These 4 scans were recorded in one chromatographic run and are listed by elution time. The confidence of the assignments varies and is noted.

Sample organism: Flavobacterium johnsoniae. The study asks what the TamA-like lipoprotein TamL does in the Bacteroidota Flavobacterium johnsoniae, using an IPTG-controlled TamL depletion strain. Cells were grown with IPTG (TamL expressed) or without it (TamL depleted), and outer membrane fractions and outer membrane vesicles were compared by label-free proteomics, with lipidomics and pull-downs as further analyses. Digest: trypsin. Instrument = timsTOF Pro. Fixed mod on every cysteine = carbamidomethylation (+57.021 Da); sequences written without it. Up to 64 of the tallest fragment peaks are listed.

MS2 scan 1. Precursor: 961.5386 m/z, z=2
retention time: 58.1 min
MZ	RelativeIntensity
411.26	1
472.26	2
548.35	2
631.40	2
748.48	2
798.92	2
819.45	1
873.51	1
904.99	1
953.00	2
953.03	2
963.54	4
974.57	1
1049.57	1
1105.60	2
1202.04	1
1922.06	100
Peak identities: 873.51 [y7], 974.57 [y8], 904.99 [y15^2], 819.45 [b7], 1049.57 [b9], 411.26 [b4-18], 953.03 [p-17^2], 1922.06 [p]
Proposed peptide: ITITFKDETLENTIKR (confidence 0.90)
PTMs: none
Calculated mass: 1921.0520 Da
Precursor neutral mass: 1921.063 Da

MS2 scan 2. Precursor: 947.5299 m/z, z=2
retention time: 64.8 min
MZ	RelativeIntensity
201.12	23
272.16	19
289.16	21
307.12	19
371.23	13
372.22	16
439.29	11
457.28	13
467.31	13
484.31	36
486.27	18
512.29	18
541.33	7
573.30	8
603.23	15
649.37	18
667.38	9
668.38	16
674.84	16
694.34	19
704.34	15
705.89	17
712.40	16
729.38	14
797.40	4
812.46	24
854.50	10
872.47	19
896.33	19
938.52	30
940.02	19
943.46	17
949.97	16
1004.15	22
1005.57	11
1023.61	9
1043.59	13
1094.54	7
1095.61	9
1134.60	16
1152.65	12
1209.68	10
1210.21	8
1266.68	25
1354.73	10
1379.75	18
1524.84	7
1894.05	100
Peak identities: 289.16 [y2], 1209.68 [y12], 1266.68 [y13], 705.89 [y15^2], 201.12 [b2], 272.16 [b3], 371.23 [b4], 484.31 [b5], 541.33 [b6], 512.29 [y4-18], 1095.61 [y11-17], 667.38 [b8-18], 1005.57 [b12-18], 938.52 [p-18^2], 1894.05 [p]
Proposed peptide: TVAVIGSGPAGLAAAQQLNR (confidence 0.90)
PTMs: none
Calculated mass: 1893.0432 Da
Precursor neutral mass: 1893.045 Da

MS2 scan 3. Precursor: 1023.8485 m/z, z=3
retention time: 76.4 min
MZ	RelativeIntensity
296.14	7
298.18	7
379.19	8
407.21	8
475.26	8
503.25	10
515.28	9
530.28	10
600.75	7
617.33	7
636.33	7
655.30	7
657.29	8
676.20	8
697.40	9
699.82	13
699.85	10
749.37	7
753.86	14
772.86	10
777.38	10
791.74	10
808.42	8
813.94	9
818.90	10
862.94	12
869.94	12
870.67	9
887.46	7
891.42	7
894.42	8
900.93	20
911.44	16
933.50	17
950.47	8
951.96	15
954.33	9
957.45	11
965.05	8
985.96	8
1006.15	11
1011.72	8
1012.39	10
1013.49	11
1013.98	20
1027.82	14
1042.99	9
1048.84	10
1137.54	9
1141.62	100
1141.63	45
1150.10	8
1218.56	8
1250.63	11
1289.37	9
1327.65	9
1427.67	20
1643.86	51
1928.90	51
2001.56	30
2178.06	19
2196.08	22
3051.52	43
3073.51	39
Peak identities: 1141.62 [y11], 1643.86 [y15], 657.29 [b11^2], 818.90 [b14^2], 1928.90 [b16], 1013.49 [b17^2], 2196.08 [b19], 753.86 [b13-17^2], 2178.06 [b19-18], 503.25 [internal PIYE]
Proposed peptide: IKDWNDPNTDNIPIYEPGLSEIVAEAR (confidence 0.60)
Precursor neutral mass: 3068.524 Da

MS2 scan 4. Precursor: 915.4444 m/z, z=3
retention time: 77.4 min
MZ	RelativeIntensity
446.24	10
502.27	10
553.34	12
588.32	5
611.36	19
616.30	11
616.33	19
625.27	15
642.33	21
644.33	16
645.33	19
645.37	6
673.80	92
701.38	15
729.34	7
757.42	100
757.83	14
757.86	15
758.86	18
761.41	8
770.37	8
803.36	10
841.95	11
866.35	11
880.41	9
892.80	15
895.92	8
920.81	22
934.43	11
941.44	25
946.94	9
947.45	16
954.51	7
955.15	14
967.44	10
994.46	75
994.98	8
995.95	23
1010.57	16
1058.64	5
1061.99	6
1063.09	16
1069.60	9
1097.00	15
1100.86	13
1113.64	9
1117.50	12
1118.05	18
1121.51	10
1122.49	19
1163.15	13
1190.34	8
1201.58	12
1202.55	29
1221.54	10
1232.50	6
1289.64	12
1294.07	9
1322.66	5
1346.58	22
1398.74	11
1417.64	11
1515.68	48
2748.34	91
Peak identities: 625.27 [y11^2], 1346.58 [y12], 673.80 [y12^2], 1417.64 [y13], 757.86 [y14^2], 994.46 [y19^2], 1201.58 [y23^2], 553.34 [b5], 757.42 [b7], 1010.57 [b10], 1398.74 [b14], 1232.50 [y11-17], 611.36 [internal PLGFPV]
Proposed peptide: TQLPLGFPVGGYPAPQGMYYCSVGGK (confidence 0.90)
PTMs: only the fixed ones
Calculated mass: 2743.3138 Da
Precursor neutral mass: 2743.311 Da